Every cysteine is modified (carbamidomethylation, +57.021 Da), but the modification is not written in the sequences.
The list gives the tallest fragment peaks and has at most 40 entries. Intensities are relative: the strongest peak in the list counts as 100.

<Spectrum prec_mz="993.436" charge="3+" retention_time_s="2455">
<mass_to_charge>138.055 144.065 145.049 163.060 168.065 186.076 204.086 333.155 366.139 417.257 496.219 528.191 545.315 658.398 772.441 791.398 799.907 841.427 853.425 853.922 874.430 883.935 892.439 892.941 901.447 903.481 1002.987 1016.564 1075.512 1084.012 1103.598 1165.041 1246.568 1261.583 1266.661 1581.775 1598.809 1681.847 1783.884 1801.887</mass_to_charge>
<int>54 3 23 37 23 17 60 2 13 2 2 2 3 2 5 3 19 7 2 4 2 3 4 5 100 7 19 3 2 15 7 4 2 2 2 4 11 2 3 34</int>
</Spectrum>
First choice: FAN[+1378.4757]YSIMNLQNRK at M+1 (high, 90%)
PTMs: an N-glycan of composition HexNAc2Hex6 on N3 | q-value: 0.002 | Source protein: Glutamate receptor ionotropic, NMDA 1 (Grin1, P35438) | Location: 348-360 | Taxon: Mus musculus | Precursor neutral mass: 2977.286 Da (M+1 peak) | Residues the ladder does not order: F1-N3, N11-K13
Marked peaks: 138.055 = oxonium HexNAc fragment, 144.065 = oxonium HexNAc fragment, 168.065 = oxonium HexNAc-2H2O, 186.076 = oxonium HexNAc-H2O, 204.086 = oxonium HexNAc, 333.155 = b3, 366.139 = oxonium HexHexNAc, 417.257 = y3, 496.219 = b4, 528.191 = oxonium Hex2HexNAc, 545.315 = y4, 658.398 = y5, 772.441 = y6, 799.907 = Y0^2, 901.447 = Y1^2, 903.481 = y7, 1002.987 = Y2^2, 1016.564 = y8, 1084.012 = Y3^2, 1103.598 = y9, 1165.041 = Y4^2, 1266.661 = y10, 1598.809 = Y0, 1801.887 = Y1

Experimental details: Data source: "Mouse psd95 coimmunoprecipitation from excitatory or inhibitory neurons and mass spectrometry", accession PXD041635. Biological source: Mus musculus. Cleaved with trypsin. The peptide ions were fragmented by HCD; the mass spectrometer was LTQ.